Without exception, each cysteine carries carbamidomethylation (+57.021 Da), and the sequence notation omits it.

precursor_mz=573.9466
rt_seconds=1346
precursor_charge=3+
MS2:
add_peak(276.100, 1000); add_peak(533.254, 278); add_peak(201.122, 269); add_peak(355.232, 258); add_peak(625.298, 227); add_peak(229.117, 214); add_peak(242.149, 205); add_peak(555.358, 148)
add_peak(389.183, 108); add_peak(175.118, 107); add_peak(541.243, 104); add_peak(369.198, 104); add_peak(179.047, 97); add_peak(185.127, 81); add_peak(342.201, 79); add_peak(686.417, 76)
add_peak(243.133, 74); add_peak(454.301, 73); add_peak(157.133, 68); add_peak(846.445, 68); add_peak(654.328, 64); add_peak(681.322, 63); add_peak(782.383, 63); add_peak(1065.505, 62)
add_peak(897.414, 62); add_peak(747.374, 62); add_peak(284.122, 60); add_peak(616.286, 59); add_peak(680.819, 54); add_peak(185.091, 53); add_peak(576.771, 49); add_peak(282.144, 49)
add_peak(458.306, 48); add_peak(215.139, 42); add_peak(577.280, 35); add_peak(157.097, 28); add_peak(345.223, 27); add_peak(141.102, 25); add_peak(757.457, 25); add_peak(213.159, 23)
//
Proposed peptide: DLLEPSPADQLGN[Deamidated]GHR [firm]
Mods: deamidation on N13
Chemical formula: C72H114N22O27
Monoisotopic mass: 1718.8224 Da
Precursor mass error: -2.6 ppm
Protein's organism: Homo sapiens
Precursor neutral mass: 1718.818 Da
Order taken from the database: D1-L2, P7-A8, G12-N13, G14-H15
Assigned peaks: 175.118 y1; 369.198 y3; 541.243 y5; 654.328 y6; 782.383 y7; 897.414 y8; 1065.505 y10; 533.254 y10 2+; 576.771 y11 2+; 625.298 y12 2+; 229.117 b2; 342.201 b3; 616.286 y12-H2O 2+; 680.819 y13-H2O 2+; 201.122 a2; 282.144 internal-PSP; 284.122 internal-PAD; 681.322 y13-H2O 2+ 13C

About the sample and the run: Origin (species): Homo sapiens. Protease: trypsin. The peptide ions were fragmented by HCD.